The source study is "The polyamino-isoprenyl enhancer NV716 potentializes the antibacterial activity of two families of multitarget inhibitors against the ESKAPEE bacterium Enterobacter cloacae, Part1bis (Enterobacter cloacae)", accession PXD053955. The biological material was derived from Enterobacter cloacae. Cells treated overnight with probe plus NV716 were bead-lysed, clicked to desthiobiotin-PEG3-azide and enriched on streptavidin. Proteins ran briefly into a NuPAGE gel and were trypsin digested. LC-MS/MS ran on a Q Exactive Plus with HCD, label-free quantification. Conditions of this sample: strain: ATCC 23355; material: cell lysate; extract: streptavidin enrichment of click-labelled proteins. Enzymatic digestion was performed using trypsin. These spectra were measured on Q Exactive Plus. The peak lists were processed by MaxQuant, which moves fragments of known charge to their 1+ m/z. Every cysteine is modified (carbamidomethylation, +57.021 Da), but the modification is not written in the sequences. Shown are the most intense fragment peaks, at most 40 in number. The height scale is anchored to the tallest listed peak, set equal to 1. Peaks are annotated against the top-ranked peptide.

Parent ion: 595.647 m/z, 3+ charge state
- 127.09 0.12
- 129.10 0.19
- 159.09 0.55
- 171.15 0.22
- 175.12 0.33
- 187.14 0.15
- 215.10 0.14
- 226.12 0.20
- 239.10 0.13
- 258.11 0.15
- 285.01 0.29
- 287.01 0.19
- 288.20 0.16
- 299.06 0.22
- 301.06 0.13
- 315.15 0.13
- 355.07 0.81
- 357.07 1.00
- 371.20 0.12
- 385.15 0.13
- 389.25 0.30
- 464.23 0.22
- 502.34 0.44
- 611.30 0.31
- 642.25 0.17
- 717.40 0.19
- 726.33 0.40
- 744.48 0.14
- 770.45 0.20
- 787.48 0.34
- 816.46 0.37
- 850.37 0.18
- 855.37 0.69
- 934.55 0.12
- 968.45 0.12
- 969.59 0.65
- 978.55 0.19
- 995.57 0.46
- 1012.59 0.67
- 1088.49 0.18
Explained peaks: 159.09 imm(W); 175.12 y1; 288.20 y2; 371.20 int QEL; 385.15 b3-H2O; 389.25 y3; 502.34 y4; 642.25 b5-H2O; 770.45 y6-NH3; 787.48 y6; 995.57 y8-NH3; 1012.59 y8
Interpretation: ESWQELPQNK[Carbamyl]LTIR
Conf.: tentative